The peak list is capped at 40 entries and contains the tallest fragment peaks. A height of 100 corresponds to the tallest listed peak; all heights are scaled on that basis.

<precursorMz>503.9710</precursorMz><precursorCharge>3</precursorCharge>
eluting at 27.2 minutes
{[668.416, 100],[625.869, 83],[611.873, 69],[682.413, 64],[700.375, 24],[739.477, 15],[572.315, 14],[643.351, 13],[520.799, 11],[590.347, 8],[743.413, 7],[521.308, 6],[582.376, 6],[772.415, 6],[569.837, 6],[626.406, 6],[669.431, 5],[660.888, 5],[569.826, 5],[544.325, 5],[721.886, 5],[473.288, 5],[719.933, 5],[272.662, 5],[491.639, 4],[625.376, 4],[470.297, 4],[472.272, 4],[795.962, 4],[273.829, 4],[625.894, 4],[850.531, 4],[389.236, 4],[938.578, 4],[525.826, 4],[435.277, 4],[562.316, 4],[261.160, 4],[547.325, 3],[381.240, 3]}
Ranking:
  ATSRGVAGALRPLLQ (0.90)
Mods: none
Elemental formula: C65H116N22O19
Theoretical neutral mass: 1508.8787 Da
Share of listed intensity explained: 47%
Cleavages seen: 10 of 14
Protein: Cytochrome b-c1 complex subunit Rieske, mitochondrial (Uqcrfs1, Q9CR68)
Residues: 17-31
Protein's organism: Mus musculus
Observed mass: 1508.891 Da
Stretches of unproven order: T2-S3, R4-V6, P12-L13
Ion assignments:
mz,ion
625.87,b13++
682.41,b14++
700.38,b8+
739.48,y6+
572.32,b6+
643.35,b7+
520.80,b11++
626.41,y5+
660.89,y13-NH3++
719.93,y14++
470.30,y4+
625.89,y12++
938.58,y9+

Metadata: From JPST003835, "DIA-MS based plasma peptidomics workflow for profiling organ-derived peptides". Organism: Mus musculus. Conditions of this sample: material: kidney; extract: endogenous peptide extract. The analysis was done without digesting the sample with a protease. The instrument used was timsTOF HT.